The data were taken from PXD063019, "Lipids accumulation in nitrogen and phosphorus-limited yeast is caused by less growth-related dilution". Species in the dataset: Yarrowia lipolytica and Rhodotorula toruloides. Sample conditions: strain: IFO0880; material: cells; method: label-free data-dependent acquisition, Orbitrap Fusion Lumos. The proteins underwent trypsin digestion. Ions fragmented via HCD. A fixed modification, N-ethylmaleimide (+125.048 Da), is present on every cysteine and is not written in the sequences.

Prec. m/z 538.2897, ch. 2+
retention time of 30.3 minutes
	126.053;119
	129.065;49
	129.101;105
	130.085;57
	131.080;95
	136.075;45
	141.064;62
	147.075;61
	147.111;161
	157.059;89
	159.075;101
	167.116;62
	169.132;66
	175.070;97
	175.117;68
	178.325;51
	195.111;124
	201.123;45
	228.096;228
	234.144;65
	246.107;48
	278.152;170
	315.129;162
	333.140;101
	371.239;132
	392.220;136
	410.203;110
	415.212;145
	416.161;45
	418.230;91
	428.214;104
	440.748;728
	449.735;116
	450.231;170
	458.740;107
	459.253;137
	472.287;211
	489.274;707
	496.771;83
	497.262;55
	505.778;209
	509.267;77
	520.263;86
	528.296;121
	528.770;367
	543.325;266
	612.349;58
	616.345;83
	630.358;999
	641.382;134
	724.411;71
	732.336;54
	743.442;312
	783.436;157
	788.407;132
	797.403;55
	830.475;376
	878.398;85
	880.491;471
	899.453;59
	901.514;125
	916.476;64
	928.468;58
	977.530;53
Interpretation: SSASLSATPVR
Match confidence: 0.99
Modifications: none; Chemical formula: C44H78N14O17; Calculated mass: 1074.5669 Da; Precursor mass error: -1.9 ppm; Matched intensity: 35%; Cleavages seen: 8 of 10; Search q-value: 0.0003
Ions assigned: 147.075 -> a2 | 157.059 -> b2-H2O | 175.070 -> b2 | 175.117 -> y1 | 228.096 -> b3-H2O | 246.107 -> b3 | 315.129 -> b4-H2O | 333.140 -> b4 | 371.239 -> y3 | 428.214 -> b5-H2O | 472.287 -> y4 | 543.325 -> y5 | 612.349 -> y6-H2O | 630.358 -> y6 | 743.442 -> y7 | 830.475 -> y8 | 901.514 -> y9